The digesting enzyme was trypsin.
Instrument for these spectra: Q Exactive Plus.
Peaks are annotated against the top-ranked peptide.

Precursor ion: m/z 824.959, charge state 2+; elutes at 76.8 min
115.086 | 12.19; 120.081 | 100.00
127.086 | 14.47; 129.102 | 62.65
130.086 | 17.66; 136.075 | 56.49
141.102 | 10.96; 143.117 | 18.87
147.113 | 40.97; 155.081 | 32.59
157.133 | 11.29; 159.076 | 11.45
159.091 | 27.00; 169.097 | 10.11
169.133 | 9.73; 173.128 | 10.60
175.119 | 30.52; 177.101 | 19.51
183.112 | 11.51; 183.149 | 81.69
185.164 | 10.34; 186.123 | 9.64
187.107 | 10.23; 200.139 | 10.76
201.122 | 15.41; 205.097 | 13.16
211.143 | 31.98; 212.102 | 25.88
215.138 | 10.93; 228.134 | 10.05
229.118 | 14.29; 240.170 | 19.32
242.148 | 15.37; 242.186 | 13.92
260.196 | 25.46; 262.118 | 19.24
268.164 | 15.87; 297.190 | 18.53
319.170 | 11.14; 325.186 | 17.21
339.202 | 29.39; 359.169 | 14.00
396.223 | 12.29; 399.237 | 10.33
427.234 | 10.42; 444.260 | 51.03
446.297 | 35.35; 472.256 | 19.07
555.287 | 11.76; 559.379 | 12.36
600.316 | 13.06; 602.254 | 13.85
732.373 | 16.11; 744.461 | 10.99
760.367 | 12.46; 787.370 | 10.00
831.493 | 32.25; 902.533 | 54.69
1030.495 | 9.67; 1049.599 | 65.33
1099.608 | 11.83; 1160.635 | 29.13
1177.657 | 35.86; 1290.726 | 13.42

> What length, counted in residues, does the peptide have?
16 amino acid residues.

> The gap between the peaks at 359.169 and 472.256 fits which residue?
Observed 113.087, residue mass 113.084, matched to leucine or isoleucine (L/I).

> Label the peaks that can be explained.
[(147.113, "y1 +K"), (260.196, "y2 +L"), (446.297, "y4 +SV"), (559.379, "y5 +L"), (744.461, "y7 +NA"), (831.493, "y8 +S"), (902.533, "y9 +A"), (1049.599, "y10 +F"), (1177.657, "y11 +Q"), (205.097, "b2 +FG"), (262.118, "b3 +G"), (359.169, "b4 +P"), (472.256, "b5 +I"), (600.316, "b6 +Q"), (129.102, "y1-H2O"), (130.086, "y1-NH3"), (242.186, "y2-H2O"), (1160.635, "y11-NH3"), (177.101, "a2"), (444.260, "a5"), (212.102, "int GGP"), (268.164, "int GPI"), (325.186, "int GGPI"), (339.202, "int PIQ"), (396.223, "int GPIQ"), (120.081, "imm. F")]

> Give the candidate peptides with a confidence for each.
FGGPIQFASNALSVLK
Conf.: secure, 99%
Other candidates: -

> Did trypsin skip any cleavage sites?
No missed cleavages.

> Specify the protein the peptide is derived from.
Uncharacterized protein (PTTT1_LOCUS5217, A0A8J9SNP7), residues 121 to 136.

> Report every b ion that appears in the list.
b2, b3, b4, b5 and b6.